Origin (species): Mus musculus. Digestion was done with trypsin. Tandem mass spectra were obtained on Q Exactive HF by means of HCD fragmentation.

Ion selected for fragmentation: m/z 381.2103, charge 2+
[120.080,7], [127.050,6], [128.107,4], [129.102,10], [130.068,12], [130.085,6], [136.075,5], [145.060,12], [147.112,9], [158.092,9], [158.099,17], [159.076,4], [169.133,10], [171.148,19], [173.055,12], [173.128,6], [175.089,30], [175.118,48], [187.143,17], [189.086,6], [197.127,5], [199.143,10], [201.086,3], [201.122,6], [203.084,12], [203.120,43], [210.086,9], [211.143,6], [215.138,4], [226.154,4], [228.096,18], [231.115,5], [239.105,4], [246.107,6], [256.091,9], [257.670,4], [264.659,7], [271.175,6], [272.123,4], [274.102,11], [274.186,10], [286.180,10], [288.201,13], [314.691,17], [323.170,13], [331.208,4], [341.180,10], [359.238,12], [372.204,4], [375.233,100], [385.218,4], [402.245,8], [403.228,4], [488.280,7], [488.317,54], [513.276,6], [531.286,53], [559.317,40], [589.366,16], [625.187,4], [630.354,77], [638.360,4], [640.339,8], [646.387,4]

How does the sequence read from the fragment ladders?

The precursor, m/z 381.2103 with charge state 2+, has neutral mass 760.406 Da.

y ladder, read from the C-terminal end, beginning with water plus a proton (19.018):
y1 175.118: +156.100 = R
y2 274.186: +99.068 = V
y3 375.233: +101.047 = T
y4 488.317: +113.084 = L/I
y5 589.366: +101.049 = T
y6 646.387: +57.021 = G
Subtract the last y ion from the whole peptide (MH+): 115.03 = D

Beginning at a proton (1.007), read the b ions from the N-terminus:
b2 173.055: +172.048 = maybe D + G; order not shown
b3 274.102: +101.047 = T

Matched peptide: DGTITVR. Calculated mass: 760.408 Da. The mass differences alone cannot distinguish L from I.

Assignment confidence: 99%
Peak annotations:
ion	m/z
y3	375.233
y4	488.317
y1	175.118
y6-H2O 2+	314.691
y5	589.366
a2	145.060
b2	173.055
b3	274.102
y5-H2O 2+	286.180
y2	274.186
b3-H2O	256.091
y1-NH3	158.092
a3	246.107
y6	646.387
precursor-H2O 2+	372.204